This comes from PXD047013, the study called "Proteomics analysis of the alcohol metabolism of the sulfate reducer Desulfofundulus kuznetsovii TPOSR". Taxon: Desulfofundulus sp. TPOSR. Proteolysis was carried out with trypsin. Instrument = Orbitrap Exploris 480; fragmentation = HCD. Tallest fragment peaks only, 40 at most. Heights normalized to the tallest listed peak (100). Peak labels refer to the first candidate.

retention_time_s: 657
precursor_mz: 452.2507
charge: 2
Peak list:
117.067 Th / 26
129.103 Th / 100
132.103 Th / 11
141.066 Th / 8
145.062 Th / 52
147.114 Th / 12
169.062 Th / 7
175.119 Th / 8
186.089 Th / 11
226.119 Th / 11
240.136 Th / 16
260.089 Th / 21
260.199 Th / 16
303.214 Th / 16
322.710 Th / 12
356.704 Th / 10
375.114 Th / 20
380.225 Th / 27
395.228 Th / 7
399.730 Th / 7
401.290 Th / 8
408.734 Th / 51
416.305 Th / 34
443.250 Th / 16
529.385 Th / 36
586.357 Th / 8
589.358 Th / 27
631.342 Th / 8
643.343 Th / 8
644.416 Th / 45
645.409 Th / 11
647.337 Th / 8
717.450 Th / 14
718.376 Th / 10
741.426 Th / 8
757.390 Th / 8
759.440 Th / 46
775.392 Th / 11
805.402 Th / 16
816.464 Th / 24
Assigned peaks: 175.119 [y1]; 416.305 [y3]; 644.416 [y5]; 322.710 [y5^2+]; 759.440 [y6]; 380.225 [y6^2+]; 816.464 [y7]; 408.734 [y7^2+]; 145.062 [b2]; 260.089 [b3]; 741.426 [y6-18]; 399.730 [y7-18^2+]; 117.067 [a2]; 443.250 [p-18^2+]
Call: SGDVEKIR (0.90)
Theoretical neutral mass: 902.4821 Da
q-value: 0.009
Observed mass: 902.487 Da
Order not shown by the fragments: V4-E5, K6-I7